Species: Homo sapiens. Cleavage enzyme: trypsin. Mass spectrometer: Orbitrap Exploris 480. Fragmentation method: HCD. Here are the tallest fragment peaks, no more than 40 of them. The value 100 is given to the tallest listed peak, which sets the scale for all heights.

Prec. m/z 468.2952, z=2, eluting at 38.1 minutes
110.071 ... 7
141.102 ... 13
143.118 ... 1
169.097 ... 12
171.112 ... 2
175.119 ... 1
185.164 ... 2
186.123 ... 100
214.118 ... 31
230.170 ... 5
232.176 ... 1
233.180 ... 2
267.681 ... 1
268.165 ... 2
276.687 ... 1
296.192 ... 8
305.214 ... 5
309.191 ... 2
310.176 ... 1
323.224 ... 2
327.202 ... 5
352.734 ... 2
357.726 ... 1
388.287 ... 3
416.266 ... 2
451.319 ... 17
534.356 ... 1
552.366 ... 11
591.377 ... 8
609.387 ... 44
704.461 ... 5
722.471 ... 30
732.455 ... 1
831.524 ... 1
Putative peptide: AAALGTK(+304.21)
How sure: 95%
Formula: C35[13C]7H75N9[15N]2O12 | Mass error: -1.5 ppm | Explained intensity: 80% | Cleavages seen: 4 of 6 | Species: Homo sapiens | Observed mass: 934.576 Da
Ion assignments:
a3: 186.123
y3: 609.387
b3: 214.118
y4: 722.471
y1: 451.319
y2: 552.366
y3-H2O: 591.377
b4: 327.202
tag ion: 305.214
y4-H2O: 704.461
int(LG): 171.112
b4-H2O: 309.191
y4-H2O 2+: 352.734
y2-H2O: 534.356
int(LG-CO): 143.118